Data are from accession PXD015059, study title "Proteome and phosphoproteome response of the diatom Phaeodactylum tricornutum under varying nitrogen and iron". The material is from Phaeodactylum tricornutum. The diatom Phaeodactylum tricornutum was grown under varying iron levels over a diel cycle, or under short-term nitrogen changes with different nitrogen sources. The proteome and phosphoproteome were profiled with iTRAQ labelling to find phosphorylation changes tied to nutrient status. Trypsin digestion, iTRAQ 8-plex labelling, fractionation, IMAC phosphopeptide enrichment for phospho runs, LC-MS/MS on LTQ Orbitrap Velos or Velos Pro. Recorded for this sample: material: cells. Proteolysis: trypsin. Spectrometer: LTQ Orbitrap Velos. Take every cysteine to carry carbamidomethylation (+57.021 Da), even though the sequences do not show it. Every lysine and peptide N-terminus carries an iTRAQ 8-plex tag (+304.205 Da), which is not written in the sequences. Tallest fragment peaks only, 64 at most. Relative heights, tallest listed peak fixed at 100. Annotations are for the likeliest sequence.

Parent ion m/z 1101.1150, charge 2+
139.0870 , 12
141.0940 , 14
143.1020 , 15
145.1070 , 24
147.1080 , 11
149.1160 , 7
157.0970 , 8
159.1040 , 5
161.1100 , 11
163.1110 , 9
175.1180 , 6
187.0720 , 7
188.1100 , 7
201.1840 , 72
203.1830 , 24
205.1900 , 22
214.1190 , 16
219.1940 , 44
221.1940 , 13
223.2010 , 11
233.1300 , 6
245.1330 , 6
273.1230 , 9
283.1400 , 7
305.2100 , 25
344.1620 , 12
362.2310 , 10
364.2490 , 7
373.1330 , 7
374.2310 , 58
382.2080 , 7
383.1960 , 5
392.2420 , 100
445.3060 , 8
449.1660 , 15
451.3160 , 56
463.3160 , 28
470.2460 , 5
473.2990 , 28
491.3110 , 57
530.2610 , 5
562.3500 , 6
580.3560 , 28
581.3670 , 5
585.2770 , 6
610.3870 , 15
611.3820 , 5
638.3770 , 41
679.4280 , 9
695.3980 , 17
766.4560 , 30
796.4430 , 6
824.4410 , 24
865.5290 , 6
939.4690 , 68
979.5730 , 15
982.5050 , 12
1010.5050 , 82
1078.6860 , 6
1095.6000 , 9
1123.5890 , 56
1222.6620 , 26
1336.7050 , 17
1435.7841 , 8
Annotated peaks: y1 +K = 451.32, y2 +E = 580.36, y3 +V = 679.43, y4 +S = 766.46, y5 +V = 865.53, y6 +N = 979.57, b1 +S = 392.24, b2 +V = 491.31, b3 +F = 638.38, b4 +G = 695.40, b5 +E = 824.44, b6 +D = 939.47, b7 +A = 1010.51, b8 +L = 1123.59, b9 +V = 1222.66, b10 +N = 1336.71, b11 +V = 1435.78, y2-18 = 562.35, b2-18 = 473.30, a1 = 364.25, a2 = 463.32, a3 = 610.39, a5 = 796.44, a7 = 982.51, a8 = 1095.60, int. GE = 187.07, int. VN = 214.12, int. GEDA = 373.13, int. FGED = 449.17, whole tag = 305.21
Potential peptides:
#1 SVFGEDALVNVSVEK | very high
Modifications: only the fixed ones
Chemical formula: C84[13C]14H161N23[15N]2O31
Backbone bonds with an ion: 14 of 14
Source protein: Coatomer subunit beta (COPbeta, B7FZV8)
Neutral mass: 2200.215 Da